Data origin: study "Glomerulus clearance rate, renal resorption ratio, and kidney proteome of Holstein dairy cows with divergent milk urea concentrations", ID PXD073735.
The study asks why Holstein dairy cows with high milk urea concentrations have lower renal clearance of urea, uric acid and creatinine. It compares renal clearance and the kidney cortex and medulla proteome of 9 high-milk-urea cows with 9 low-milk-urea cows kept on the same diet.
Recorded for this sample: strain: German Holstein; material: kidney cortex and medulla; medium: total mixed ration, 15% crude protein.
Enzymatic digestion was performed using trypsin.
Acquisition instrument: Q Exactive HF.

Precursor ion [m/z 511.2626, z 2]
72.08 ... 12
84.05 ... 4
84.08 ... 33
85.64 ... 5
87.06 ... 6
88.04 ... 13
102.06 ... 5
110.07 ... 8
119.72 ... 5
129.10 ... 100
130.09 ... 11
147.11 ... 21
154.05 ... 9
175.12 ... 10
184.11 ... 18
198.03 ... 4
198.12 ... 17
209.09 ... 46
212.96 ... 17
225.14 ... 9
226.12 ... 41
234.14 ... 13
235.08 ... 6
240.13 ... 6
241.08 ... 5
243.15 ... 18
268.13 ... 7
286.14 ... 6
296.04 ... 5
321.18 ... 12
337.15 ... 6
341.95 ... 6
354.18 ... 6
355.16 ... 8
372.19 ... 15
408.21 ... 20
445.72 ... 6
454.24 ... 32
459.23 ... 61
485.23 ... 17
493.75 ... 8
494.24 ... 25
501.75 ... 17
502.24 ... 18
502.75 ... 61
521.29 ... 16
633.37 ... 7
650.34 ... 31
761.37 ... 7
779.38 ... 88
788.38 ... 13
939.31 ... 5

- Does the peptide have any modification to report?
  No, none to report.

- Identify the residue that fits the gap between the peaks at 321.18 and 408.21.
  The spacing comes out at 87.03. That corresponds to serine (S), residue mass 87.03.

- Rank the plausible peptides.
  NKEELSSSK, probability 99%

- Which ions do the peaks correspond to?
  84.05 is imm. E-H2O; 84.08 is imm. K-NH3; 87.06 is a1; 102.06 is imm. E; 129.10 is y1-H2O; 130.09 is y1-NH3; 147.11 is y1; 225.14 is b2-H2O; 226.12 is b2-NH3; 234.14 is y2; 243.15 is b2; 321.18 is y3; 355.16 is b3-NH3; 372.19 is b3; 408.21 is y4; 445.72 is y8-NH3^2; 454.24 is y8^2; 502.75 is p-NH3^2; 521.29 is y5; 650.34 is y6; 761.37 is y7-H2O; 779.38 is y7; 788.38 is b7